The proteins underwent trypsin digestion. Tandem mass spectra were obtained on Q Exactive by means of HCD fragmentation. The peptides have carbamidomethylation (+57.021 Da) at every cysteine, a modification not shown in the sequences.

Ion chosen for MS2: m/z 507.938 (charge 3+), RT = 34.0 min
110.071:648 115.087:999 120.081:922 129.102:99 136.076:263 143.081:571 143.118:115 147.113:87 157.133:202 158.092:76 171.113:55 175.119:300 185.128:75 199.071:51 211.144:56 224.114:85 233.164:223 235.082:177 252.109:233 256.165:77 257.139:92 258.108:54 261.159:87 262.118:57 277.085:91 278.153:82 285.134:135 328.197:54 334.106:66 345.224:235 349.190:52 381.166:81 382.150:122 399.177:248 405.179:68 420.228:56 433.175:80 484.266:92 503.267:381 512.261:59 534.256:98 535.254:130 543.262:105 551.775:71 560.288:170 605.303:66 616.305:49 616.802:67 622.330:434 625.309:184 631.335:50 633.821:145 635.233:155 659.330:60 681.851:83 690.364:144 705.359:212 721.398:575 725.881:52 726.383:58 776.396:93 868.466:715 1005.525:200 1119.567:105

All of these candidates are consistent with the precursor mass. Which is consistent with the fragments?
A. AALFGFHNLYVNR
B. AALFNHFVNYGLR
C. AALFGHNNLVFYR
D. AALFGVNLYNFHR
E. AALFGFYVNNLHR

AALFNHFVNYGLR, option B. Ion matches (b and y): 8 for A, 14 for B, 8 for C, 8 for D and 8 for E.

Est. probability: 0.99
Peak labels: 110.071 H immonium, 115.087 a2, 120.081 F immonium, 136.076 Y immonium, 143.081 b2, 143.118 internal GL-28, 157.133 internal AL-28, 158.092 y1-17, 171.113 internal GL, 175.119 y1, 185.128 internal AL, 224.114 internal NH-28, 233.164 internal LF-28, 252.109 internal NH, 256.165 b3, 257.139 internal HF-28, 261.159 internal LF, 262.118 internal FN, 285.134 internal HF, 328.197 y3-17, 345.224 y3, 399.177 internal FNH, 503.267 y8^2, 512.261 internal LFNH, 551.775 y9-17^2, 560.288 y9^2, 605.303 y5-17, 622.330 y5, 625.309 y10-17^2, 633.821 y10^2, 681.851 y11-17^2, 690.364 y11^2, 721.398 y6, 725.881 y12^2, 726.383 y12^2 M+1, 868.466 y7, 1005.525 y8, 1119.567 y9
Likely co-fragmented peptide: M[Oxidation]EGVSDIAGIDAAMK, 3+, precursor 508.58. Ions: 147.113 y1, 277.085 b2, 278.153 y2, 334.106 b3, 349.190 y3, 420.228 y4, 433.175 b4, 535.254 y5, 635.233 b6, 705.359 y7, 776.396 y8